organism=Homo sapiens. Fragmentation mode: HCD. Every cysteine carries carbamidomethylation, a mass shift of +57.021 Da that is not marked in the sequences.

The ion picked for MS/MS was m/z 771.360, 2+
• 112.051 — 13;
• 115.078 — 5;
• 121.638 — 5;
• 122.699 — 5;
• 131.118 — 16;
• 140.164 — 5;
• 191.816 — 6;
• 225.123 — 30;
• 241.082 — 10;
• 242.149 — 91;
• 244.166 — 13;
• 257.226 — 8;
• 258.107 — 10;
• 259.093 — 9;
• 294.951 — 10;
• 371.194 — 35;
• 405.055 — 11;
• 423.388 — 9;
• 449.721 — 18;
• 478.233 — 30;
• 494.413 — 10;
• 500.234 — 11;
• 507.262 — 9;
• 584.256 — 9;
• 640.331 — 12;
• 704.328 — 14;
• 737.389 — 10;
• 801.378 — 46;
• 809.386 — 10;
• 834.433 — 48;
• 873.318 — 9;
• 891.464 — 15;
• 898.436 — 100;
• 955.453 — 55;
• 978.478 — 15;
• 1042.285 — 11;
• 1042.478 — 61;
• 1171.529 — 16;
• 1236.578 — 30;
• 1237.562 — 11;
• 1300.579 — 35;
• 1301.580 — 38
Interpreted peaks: 244.166 y2 +PK; 478.233 y4 +SM(ox); 704.328 y6 +PE; 801.378 y7 +P; 898.436 y8 +P; 449.721 y8(2+); 955.453 y9 +G; 1042.478 y10 +S; 1171.529 y11 +E; 1300.579 y12 +E; 242.149 b2 +LQ; 371.194 b3 +E; 500.234 b4 +E; 640.331 y6-64; 834.433 y8-64; 1236.578 y12-64; 225.123 b2-17; 241.082 int EE-18; 258.107 int QE; 259.093 int EE; 1301.580 y12 13C
Plausible peptides:
1) LQEESGPPPESM(ox)PK 99%
Intensity explained: 78%
Bonds covered: 9 of 13
Organism: Homo sapiens
Precursor neutral mass: 1540.705 Da
Residues whose order the peaks leave open: L1-Q2, P9-E10, S11-M12, P13-K14